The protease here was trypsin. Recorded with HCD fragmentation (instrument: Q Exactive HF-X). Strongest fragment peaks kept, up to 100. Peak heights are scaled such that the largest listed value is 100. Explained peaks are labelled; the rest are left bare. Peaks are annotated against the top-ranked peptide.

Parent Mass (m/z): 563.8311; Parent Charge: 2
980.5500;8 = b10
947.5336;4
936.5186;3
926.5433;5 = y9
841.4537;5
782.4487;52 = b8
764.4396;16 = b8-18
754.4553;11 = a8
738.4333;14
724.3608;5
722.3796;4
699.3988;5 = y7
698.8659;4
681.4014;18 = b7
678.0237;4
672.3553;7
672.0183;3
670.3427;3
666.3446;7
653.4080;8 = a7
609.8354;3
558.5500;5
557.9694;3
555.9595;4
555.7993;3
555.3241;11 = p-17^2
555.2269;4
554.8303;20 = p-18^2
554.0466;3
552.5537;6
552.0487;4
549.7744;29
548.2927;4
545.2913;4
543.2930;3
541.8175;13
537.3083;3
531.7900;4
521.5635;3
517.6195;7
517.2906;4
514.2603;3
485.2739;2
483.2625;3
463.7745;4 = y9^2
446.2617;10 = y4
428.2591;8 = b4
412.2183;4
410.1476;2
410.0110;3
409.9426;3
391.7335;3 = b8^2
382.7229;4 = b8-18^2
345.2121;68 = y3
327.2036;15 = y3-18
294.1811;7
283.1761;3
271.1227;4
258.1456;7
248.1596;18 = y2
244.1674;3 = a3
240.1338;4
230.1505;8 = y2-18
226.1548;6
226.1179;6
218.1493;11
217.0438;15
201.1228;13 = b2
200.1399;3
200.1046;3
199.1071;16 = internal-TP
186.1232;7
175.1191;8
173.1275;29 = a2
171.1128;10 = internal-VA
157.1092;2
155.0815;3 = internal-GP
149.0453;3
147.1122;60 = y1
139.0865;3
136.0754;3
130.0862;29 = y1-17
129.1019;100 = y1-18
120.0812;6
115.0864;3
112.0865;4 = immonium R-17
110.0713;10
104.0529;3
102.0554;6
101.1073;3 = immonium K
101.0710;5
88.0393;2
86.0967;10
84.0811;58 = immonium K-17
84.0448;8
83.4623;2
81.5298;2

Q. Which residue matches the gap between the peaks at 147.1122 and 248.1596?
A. Here the gap is 101.0474, a match for threonine (T) with its residue mass of 101.0477.

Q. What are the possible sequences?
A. TVARGPVTPTK (secure)

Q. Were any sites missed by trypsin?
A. 1, on the C-terminal side of R4.

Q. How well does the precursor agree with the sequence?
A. The theoretical m/z is 563.8326, which gives an error of -2.6 ppm.